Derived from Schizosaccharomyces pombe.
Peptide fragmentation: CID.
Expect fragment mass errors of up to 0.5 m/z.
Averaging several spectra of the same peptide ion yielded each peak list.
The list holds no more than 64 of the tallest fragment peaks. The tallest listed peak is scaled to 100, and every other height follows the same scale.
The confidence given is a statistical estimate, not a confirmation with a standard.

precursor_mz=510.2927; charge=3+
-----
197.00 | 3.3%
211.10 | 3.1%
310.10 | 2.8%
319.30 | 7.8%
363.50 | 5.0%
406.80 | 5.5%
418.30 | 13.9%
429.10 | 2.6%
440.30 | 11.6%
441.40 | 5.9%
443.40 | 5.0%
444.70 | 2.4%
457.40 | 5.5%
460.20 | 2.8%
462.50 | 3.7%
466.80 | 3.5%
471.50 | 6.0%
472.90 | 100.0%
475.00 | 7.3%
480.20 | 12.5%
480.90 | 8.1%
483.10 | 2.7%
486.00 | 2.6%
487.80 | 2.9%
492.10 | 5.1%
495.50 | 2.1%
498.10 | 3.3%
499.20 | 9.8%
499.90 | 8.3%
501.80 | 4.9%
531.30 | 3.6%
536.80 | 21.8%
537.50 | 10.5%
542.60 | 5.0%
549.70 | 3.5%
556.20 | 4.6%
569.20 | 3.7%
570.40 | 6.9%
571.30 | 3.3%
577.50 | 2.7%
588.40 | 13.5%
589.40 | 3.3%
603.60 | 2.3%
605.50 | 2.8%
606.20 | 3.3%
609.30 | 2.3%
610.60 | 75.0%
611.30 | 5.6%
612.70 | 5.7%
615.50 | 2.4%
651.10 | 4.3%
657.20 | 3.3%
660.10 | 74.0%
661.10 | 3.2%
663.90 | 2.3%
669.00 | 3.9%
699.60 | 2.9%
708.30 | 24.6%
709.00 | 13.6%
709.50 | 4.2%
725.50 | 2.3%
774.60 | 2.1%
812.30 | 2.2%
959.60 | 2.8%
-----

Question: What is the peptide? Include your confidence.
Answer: LPVFIFSHGLVGSR
Chance of being right: 99%

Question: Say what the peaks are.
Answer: 319.30 is y3 | 418.30 is y4 | 531.30 is y5 | 588.40 is y6 | 725.50 is y7 | 406.80 is y8^2 | 959.60 is y9 | 480.20 is y9^2 | 536.80 is y10^2 | 610.60 is y11^2 | 660.10 is y12^2 | 708.30 is y13^2 | 472.90 is y13^3 | 211.10 is b2 | 457.40 is b4 | 499.90 is b9^2 | 440.30 is y12^3 or b4-17 | 589.40 is y6 M+1

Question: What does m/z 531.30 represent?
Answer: At m/z 531.30: y5, corresponding to the last 5 residues (LVGSR), charge 1+.

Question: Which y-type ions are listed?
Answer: y3, y4, y5, y6, y7, y8, y9, y10, y11, y12 and y13.